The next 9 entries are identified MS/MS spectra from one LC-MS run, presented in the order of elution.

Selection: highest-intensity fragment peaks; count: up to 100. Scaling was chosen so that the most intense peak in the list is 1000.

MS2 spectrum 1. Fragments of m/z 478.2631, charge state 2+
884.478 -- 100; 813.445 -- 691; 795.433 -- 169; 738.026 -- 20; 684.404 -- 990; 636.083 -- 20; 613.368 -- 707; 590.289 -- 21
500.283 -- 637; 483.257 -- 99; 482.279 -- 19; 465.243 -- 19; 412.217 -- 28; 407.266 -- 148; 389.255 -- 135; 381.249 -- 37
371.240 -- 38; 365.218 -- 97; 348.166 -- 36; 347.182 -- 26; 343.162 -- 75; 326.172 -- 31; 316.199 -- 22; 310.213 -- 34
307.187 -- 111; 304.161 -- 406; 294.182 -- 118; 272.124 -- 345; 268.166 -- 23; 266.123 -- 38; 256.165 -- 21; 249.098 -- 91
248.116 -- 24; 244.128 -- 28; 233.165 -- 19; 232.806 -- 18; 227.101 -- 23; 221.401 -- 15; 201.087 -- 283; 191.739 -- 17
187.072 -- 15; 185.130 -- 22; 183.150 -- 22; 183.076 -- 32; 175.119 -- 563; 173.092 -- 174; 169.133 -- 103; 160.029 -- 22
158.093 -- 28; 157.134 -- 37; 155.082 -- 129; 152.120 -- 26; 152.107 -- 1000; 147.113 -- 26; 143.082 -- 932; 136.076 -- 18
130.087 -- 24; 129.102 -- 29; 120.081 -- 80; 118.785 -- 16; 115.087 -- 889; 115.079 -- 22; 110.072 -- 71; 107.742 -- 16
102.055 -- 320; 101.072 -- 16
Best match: AAEALK[Crotonyl]ER, 0.99
Cleavages seen: 7 of 7 | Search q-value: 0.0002 | Protein match: Ribose-phosphate pyrophosphokinase (prs, P0A719) | Precursor neutral mass: 954.512 Da | Stretches of unproven order: none
Fragment matches: {"y5": 684.404, "b2": 143.082, "a2": 115.087, "y4": 613.368, "y6": 813.445, "y3": 500.283, "y1": 175.119, "y2": 304.161, "b3": 272.124, "immonium E": 102.055, "internal AE": 201.087, "internal AE-CO": 173.092, "y6-H2O": 795.433, "y4²⁺": 307.187, "y7": 884.478, "y3-NH3": 483.257, "b4": 343.162, "internal AL-CO": 157.134, "internal ALK[Crotonyl]": 381.249, "internal LK[Crotonyl]": 310.213, "internal AE-H2O": 183.076, "internal K[Crotonyl]E": 326.172, "y1-NH3": 158.093, "a3": 244.128, "internal AL": 185.130}

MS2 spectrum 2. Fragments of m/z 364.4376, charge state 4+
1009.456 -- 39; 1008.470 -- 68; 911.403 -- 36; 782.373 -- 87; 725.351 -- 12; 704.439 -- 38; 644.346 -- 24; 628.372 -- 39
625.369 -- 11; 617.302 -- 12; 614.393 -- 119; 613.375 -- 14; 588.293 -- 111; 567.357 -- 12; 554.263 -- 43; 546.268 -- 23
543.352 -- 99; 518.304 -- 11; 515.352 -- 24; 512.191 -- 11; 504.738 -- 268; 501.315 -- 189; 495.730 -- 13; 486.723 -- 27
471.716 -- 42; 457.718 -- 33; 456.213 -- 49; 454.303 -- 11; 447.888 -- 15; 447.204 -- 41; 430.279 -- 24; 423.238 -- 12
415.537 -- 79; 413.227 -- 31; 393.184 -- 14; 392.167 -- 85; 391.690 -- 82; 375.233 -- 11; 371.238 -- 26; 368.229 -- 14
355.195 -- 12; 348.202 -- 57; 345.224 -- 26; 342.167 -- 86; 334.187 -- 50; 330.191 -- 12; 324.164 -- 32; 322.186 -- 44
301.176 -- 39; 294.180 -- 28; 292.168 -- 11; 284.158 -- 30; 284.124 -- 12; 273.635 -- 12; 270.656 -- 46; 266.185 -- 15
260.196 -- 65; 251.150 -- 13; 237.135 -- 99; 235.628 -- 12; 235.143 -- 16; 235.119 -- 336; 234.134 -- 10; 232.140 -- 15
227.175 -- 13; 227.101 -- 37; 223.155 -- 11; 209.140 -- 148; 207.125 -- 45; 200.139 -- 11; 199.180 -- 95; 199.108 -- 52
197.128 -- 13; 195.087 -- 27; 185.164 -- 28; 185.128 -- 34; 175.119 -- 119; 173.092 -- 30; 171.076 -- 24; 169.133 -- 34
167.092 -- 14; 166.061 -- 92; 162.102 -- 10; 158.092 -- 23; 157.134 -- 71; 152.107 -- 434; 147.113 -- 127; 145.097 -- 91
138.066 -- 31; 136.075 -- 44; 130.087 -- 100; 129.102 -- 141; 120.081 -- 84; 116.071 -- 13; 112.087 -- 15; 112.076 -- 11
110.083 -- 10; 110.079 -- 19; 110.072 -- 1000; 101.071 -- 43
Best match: LPHVPEGHK[Crotonyl]C[Carbamidomethyl]GR, 0.99
Cleavages seen: 11 of 11 | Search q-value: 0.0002 | Precursor neutral mass: 1453.721 Da | Stretches of unproven order: none
Fragment matches: {"immonium H": 110.072, "y8²⁺": 504.738, "y1": 175.119, "y4": 588.293, "y6": 782.373, "y3": 392.167, "y6²⁺": 391.690, "y10³⁺": 415.537, "y8": 1008.470, "b3": 348.202, "internal PHV": 334.187, "y7²⁺": 456.213, "y7-H2O²⁺": 447.204, "y1-NH3": 158.092, "immonium R-NH3": 112.087, "y2": 232.140, "y11³⁺": 447.888, "y8-H2O²⁺": 495.730, "internal PEG": 284.124, "b9³⁺": 355.195, "internal PEGHK[Crotonyl]": 617.302, "y5": 725.351, "b3-H2O": 330.191}

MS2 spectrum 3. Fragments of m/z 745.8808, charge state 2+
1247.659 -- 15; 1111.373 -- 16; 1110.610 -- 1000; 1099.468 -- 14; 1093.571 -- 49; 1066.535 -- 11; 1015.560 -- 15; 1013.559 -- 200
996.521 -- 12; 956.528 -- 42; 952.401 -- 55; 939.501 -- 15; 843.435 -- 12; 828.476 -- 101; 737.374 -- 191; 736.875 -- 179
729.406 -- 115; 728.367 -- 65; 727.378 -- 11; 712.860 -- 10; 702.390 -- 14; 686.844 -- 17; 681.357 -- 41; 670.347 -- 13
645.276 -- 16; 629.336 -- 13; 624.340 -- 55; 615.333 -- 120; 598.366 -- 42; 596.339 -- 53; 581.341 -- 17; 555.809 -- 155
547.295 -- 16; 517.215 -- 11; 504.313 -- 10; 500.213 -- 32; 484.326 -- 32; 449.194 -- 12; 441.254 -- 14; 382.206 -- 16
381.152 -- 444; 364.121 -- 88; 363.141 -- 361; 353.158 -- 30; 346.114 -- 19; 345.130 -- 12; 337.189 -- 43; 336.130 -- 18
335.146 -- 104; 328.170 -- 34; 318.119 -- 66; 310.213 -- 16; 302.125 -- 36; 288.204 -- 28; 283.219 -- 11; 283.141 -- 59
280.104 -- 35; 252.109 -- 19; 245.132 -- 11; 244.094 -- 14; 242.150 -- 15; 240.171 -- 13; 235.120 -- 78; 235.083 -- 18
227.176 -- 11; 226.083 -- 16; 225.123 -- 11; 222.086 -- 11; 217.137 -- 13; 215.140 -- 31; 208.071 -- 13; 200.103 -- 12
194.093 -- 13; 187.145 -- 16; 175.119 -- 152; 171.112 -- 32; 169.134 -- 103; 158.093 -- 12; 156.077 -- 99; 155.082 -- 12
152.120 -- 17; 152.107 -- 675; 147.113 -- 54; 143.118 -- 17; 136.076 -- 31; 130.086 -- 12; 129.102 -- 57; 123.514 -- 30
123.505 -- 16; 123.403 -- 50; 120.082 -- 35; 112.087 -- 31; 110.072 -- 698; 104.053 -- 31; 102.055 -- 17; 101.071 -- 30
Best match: ENHPGQVMNK[Crotonyl]LR, 0.99
Cleavages seen: 11 of 11 | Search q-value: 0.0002 | Protein match: tRNA (cytidine/uridine-2'-O-)-methyltransferase TrmJ (trmJ, Q8XA83) | Precursor neutral mass: 1489.747 Da | Stretches of unproven order: none
Fragment matches: {"y9": 1110.610, "immonium H": 110.072, "b3": 381.152, "b3-H2O": 363.141, "y8": 1013.559, "precursor-NH3²⁺": 737.374, "precursor-H2O²⁺": 736.875, "y9²⁺": 555.809, "y1": 175.119, "y5": 729.406, "y6": 828.476, "b3-NH3": 364.121, "internal HP": 235.120, "internal PGQ": 283.141, "y10²⁺": 624.340, "y9-NH3": 1093.571, "y4": 598.366, "y7": 956.528, "y11²⁺": 681.357, "y3": 484.326, "immonium R-NH3": 112.087, "immonium M": 104.053, "a3": 353.158, "immonium Q": 101.071, "y2": 288.204, "internal NH": 252.109, "a1": 102.055, "y4-NH3": 581.341, "b6-H2O": 645.276, "internal K[Crotonyl]L": 310.213, "b2-H2O": 226.083, "y9-NH3²⁺": 547.295, "y7-NH3": 939.501, "y10": 1247.659, "b2": 244.094, "y8-NH3": 996.521, "y1-NH3": 158.093, "internal PG": 155.082, "b5-H2O": 517.215}

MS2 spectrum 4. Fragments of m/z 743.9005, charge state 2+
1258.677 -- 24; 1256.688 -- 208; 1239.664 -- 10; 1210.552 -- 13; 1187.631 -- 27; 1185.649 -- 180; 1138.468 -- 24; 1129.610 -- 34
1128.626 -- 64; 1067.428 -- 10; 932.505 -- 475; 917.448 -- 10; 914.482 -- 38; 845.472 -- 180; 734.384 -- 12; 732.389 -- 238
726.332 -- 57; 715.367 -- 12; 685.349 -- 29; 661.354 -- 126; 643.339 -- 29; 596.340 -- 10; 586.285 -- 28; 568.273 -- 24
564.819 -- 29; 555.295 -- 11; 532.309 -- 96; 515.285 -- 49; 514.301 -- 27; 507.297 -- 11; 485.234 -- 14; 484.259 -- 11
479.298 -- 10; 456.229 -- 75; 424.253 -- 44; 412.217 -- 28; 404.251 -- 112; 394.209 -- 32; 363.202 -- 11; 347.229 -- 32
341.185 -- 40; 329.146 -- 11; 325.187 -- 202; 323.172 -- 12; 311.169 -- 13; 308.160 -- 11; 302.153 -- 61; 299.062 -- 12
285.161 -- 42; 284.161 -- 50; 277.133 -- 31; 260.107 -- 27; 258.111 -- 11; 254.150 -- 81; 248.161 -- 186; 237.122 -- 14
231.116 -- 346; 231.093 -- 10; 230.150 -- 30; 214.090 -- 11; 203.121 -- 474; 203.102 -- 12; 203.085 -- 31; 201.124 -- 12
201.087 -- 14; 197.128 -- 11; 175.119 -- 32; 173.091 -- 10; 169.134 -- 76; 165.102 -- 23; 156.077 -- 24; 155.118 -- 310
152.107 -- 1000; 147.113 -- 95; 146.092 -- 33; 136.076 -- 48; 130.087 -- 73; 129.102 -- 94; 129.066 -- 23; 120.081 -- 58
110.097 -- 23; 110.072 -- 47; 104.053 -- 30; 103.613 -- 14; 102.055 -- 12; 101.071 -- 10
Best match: VMAGK[Crotonyl]SLAEQGVTK, 0.99
Cleavages seen: 12 of 13 | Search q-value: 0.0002 | Protein match: Carbamoyl phosphate synthase large chain (carB, P63737) | Precursor neutral mass: 1485.786 Da | Stretches of unproven order: V1-M2
Fragment matches: {"y9": 932.505, "a2": 203.121, "b2": 231.116, "y7": 732.389, "y12": 1256.688, "internal AGK[Crotonyl]": 325.187, "y2": 248.161, "y8": 845.472, "y11": 1185.649, "y6": 661.354, "y4": 404.251, "y5": 532.309, "y1": 147.113, "y1-H2O": 129.102, "internal GK[Crotonyl]": 254.150, "internal MAGK[Crotonyl]": 456.229, "y1-NH3": 130.087, "y10": 1128.626, "b3": 302.153, "internal K[Crotonyl]S": 284.161, "y5-NH3": 515.285, "y3": 347.229, "internal MA": 203.085, "y2-H2O": 230.150, "immonium M": 104.053, "y6-H2O": 643.339, "y10²⁺": 564.819, "internal AGK[Crotonyl]S": 412.217, "internal MAG": 260.107, "y5-H2O": 514.301, "internal AG": 129.066, "internal AE": 201.087, "immonium E": 102.055, "internal SL": 201.124, "y7-NH3": 715.367, "b5": 555.295, "internal AEQ": 329.146, "internal AE-CO": 173.091, "immonium Q": 101.071}

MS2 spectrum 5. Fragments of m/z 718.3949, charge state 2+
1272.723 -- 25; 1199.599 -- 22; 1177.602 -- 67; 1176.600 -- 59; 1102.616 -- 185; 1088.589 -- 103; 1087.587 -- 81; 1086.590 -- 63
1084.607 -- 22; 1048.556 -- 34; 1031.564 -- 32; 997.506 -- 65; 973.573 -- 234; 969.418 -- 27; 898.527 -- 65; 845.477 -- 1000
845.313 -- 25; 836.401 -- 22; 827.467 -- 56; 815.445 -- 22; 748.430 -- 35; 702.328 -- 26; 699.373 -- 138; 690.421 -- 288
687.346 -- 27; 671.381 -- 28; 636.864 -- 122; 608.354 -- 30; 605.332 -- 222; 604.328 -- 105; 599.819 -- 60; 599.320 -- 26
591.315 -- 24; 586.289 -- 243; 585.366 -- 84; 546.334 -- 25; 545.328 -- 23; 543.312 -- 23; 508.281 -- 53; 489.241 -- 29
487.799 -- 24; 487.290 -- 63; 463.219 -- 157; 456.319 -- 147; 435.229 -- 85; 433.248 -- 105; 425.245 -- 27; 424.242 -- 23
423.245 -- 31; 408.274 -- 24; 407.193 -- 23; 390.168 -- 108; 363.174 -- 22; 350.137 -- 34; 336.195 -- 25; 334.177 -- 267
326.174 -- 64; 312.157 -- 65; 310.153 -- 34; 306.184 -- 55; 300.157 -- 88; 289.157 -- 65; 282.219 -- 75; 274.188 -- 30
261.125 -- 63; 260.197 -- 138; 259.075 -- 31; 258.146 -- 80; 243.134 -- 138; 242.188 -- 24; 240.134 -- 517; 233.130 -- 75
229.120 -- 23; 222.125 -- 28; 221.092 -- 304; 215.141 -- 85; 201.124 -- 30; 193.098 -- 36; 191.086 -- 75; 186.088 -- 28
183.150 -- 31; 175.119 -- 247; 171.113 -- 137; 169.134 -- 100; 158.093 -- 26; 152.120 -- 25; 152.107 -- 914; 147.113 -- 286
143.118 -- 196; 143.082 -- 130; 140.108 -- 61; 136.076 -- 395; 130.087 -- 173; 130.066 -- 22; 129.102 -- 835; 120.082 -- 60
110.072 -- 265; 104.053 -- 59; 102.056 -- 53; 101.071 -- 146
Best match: YGIEKPYEK[Crotonyl]LK, 0.99
Cleavages seen: 10 of 10 | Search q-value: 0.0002 | Protein match: Adenylosuccinate lyase (purB, P0AB89) | Precursor neutral mass: 1434.775 Da | Stretches of unproven order: none
Fragment matches: {"y6": 845.477, "y1-H2O": 129.102, "immonium Y": 136.076, "b2": 221.092, "y1": 147.113, "b3": 334.177, "internal PYEK[Crotonyl]": 586.289, "y7": 973.573, "y8": 1102.616, "y1-NH3": 130.087, "b4": 463.219, "y3": 456.319, "internal PYEK[Crotonyl]L": 699.373, "y2": 260.197, "y10²⁺": 636.864, "internal PYE": 390.168, "internal GIE": 300.157, "y4": 585.366, "b9+i": 1177.602, "y7²⁺": 487.290, "b9": 1176.600, "y6-H2O": 827.467, "a3": 306.184, "immonium E": 102.056, "a2": 193.098, "y5": 748.430, "y6²⁺": 423.245, "y9²⁺": 608.354, "y10": 1272.723, "y2-H2O": 242.188, "b5": 591.315, "y8-H2O": 1084.607}

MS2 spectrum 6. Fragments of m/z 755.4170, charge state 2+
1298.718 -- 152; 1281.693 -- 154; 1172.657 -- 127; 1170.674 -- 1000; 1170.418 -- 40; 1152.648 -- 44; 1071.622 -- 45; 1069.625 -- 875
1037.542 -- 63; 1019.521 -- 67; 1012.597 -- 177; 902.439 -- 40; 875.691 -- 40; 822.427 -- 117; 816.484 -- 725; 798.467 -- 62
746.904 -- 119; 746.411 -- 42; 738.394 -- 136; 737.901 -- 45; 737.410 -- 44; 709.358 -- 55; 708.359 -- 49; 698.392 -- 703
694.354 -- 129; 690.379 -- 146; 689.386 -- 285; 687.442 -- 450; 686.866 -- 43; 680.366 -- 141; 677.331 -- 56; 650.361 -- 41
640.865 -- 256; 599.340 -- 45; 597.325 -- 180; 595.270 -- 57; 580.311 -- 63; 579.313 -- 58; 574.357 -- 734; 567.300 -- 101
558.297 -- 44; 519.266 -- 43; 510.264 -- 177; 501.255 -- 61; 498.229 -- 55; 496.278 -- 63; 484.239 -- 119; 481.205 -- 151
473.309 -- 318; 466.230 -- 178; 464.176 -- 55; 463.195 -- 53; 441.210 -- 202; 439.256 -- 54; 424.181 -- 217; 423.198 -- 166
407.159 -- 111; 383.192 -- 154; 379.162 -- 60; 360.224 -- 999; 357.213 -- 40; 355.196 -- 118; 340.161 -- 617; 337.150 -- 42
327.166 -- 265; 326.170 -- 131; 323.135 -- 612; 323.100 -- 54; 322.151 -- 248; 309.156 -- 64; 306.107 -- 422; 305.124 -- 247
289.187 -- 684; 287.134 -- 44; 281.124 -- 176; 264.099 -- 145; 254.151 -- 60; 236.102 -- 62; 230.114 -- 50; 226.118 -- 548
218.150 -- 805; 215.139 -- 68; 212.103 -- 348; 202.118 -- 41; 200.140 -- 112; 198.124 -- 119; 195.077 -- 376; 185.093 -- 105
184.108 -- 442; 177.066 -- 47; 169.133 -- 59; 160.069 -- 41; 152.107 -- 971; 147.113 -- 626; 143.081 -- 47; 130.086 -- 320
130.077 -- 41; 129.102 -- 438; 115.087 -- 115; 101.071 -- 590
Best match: NPQTGK[Crotonyl]EITIAAAK, 0.99
Cleavages seen: 13 of 13 | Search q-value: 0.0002 | Protein match: DNA-binding protein HU-beta (hupB, P0ACF6) | Precursor neutral mass: 1508.819 Da | Stretches of unproven order: none
Fragment matches: {"y11": 1170.674, "y4": 360.224, "y10": 1069.625, "y2": 218.150, "y6": 574.357, "y8": 816.484, "y13²⁺": 698.392, "y3": 289.187, "y1": 147.113, "b3": 340.161, "b3-NH3": 323.135, "immonium Q": 101.071, "internal PQ": 226.118, "y7": 687.442, "a2": 184.108, "y1-H2O": 129.102, "b2-NH3": 195.077, "b2": 212.103, "y1-NH3": 130.086, "y5": 473.309, "y13-H2O²⁺": 689.386, "internal PQT": 327.166, "y12-H2O²⁺": 640.865, "b3-H2O": 322.151, "b4-NH3": 424.181, "b4": 441.210, "b9-H2O²⁺": 510.264, "y9": 1012.597, "b4-H2O": 423.198, "y12-NH3": 1281.693, "internal GK[Crotonyl]E": 383.192, "b5-NH3": 481.205, "internal K[Crotonyl]E": 326.170, "b6": 694.354, "internal PQ-CO": 198.124, "internal TGK[Crotonyl]E": 484.239, "precursor-NH3²⁺": 746.904, "internal TGK[Crotonyl]": 355.196, "internal AA-CO": 115.087, "y2-H2O": 200.140, "b10-NH3²⁺": 567.300, "internal IT": 215.139, "b9-H2O": 1019.521, "internal PQT-H2O": 309.156, "internal PQTGK[Crotonyl]": 580.311, "internal GK[Crotonyl]EI": 496.278, "y8-H2O": 798.467, "internal GK[Crotonyl]": 254.151, "b6-NH3": 677.331, "b5": 498.229, "internal K[Crotonyl]EI": 439.256, "internal QT": 230.114, "internal AA": 143.081, "internal QTG": 287.134, "b9²⁺": 519.266, "precursor-H2O²⁺": 746.411, "internal QT-CO": 202.118, "internal TIAA": 357.213}

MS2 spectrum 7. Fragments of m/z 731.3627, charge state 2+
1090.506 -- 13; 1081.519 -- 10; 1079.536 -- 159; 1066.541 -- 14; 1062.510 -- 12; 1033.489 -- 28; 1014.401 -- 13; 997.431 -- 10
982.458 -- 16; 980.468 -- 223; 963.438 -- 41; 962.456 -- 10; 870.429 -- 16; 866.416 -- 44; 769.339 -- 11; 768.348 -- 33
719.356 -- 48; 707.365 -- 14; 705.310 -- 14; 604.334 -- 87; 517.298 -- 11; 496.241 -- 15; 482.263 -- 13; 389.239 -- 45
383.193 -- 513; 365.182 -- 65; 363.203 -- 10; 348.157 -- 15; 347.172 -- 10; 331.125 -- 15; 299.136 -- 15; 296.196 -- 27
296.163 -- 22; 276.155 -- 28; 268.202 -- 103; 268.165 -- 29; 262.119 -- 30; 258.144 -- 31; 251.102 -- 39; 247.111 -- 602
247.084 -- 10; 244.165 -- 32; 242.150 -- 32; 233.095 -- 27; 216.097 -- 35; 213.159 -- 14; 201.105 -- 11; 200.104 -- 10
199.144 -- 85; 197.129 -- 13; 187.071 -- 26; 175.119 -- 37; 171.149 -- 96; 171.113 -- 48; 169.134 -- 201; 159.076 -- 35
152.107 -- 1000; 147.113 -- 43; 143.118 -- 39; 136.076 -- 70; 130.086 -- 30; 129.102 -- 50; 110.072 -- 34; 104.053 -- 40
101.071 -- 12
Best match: DAK[Crotonyl]VNFDSQLEK, 0.99
Cleavages seen: 9 of 11 | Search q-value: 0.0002 | Protein match: Uncharacterized protein YjaG (yjaG, P32680) | Precursor neutral mass: 1460.711 Da | Stretches of unproven order: D1-A2, N5-F6
Fragment matches: {"b3": 383.193, "y8": 980.468, "y9": 1079.536, "y5": 604.334, "b3-H2O": 365.182, "y1-H2O": 129.102, "y6": 719.356, "y3": 389.239, "y1": 147.113, "y8-NH3": 963.438, "a2": 159.076, "y2-H2O": 258.144, "y1-NH3": 130.086, "y2": 276.155, "b2": 187.071, "internal DSQ": 331.125, "b4": 482.263, "y9-NH3": 1062.510, "immonium Q": 101.071, "y4": 517.298, "y8-H2O": 962.456}

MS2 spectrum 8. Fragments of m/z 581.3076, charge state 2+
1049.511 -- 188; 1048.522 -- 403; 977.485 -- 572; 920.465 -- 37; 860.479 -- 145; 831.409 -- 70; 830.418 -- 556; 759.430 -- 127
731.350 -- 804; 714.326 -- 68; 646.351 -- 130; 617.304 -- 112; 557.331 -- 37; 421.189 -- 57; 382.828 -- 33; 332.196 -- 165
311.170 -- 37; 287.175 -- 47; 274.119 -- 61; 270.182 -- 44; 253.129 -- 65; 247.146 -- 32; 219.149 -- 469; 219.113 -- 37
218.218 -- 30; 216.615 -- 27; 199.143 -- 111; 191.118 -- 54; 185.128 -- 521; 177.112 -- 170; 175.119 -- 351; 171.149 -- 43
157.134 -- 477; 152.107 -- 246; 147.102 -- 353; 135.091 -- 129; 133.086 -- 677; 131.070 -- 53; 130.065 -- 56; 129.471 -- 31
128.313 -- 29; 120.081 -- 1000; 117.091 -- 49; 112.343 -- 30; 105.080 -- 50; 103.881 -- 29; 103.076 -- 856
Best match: IAFVNK[Crotonyl]MDR, 0.99
Cleavages seen: 7 of 8 | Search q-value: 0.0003 | Protein match: Elongation factor G (fusA, P0A6N0) | Precursor neutral mass: 1160.601 Da | Stretches of unproven order: M7-D8
Fragment matches: {"immonium F": 120.081, "y5": 731.350, "y7": 977.485, "y6": 830.418, "b2": 185.128, "a2": 157.134, "internal FV-CO": 219.149, "y8": 1048.522, "y1": 175.119, "b3": 332.196, "y4": 617.304, "y5-NH3": 714.326, "y3": 421.189, "internal AF-CO": 191.118, "internal NK[Crotonyl]": 311.170, "internal AF": 219.113, "internal FV": 247.146}

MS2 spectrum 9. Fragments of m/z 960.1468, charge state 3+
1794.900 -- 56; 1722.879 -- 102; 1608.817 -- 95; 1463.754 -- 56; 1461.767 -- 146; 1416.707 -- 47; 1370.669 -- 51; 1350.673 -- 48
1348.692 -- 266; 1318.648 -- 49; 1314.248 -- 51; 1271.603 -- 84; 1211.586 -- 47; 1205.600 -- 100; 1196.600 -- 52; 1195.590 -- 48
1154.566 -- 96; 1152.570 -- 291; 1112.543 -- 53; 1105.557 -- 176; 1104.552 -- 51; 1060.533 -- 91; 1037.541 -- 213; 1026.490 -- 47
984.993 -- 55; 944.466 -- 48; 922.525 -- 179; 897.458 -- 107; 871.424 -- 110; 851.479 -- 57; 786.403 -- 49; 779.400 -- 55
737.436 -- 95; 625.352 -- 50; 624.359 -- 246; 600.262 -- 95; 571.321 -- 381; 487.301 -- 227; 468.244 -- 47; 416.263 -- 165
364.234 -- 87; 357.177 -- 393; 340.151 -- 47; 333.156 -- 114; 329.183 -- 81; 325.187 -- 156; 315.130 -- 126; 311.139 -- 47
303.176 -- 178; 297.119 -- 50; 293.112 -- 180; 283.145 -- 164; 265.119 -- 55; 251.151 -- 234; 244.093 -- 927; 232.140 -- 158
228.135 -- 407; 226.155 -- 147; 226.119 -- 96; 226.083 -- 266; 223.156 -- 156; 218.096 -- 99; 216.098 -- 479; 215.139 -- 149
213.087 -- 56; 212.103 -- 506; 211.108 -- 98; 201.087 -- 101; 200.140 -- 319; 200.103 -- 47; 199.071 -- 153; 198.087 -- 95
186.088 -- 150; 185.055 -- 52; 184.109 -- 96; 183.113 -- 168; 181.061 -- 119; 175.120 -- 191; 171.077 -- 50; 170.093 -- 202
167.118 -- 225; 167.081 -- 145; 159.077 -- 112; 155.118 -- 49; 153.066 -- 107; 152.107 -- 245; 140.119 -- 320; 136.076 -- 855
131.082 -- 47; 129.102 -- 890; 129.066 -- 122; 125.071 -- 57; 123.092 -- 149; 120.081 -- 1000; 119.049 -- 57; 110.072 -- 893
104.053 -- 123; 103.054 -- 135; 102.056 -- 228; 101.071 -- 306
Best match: NELNEAAETLANFLK[Crotonyl]DDANIHAIQR, 0.99
Cleavages seen: 19 of 24 | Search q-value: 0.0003 | Protein match: Phosphoheptose isomerase (gmhA, P63225) | Precursor neutral mass: 2877.419 Da | Stretches of unproven order: N1-E2, N4-E5, A7-L10
Fragment matches: {"immonium F": 120.081, "b2": 244.093, "immonium H": 110.072, "a2": 216.098, "b3": 357.177, "internal NFLK[Crotonyl]": 571.321, "immonium Q": 101.071, "y10": 1152.570, "b2-H2O": 226.083, "y11": 1348.692, "y5": 624.359, "immonium E": 102.056, "y4": 487.301, "y9": 1037.541, "y1": 175.120, "y8": 922.525, "y2": 303.176, "y3": 416.263, "y12": 1461.767, "internal NEA": 315.130, "internal ANF": 333.156, "y15²⁺": 897.458, "y14": 1722.879, "b5": 600.262, "y13": 1608.817, "y6": 737.436, "y18-NH3²⁺": 1060.533, "a3": 329.183, "y7": 851.479, "y19²⁺": 1104.552, "internal NEA-H2O": 297.119, "y21-H2O²⁺": 1195.590, "b3-NH3": 340.151}

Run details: Sample species: Escherichia coli. The study asks whether lysine crotonylation occurs in Escherichia coli and how the crotonyltransferase YjgM affects polymyxin resistance through crotonylation of PmrA. Crotonylated peptides were enriched from whole-cell protein digests and analysed by LC-MS/MS. Only one wild-type run is deposited here. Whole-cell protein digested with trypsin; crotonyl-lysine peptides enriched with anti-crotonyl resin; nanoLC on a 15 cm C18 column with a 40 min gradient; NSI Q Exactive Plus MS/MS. Sample details: material: whole-cell protein; genotype: wild type; extract: crotonyl-lysine peptide enrichment. Proteolysis: trypsin. Which fragmentation method? HCD.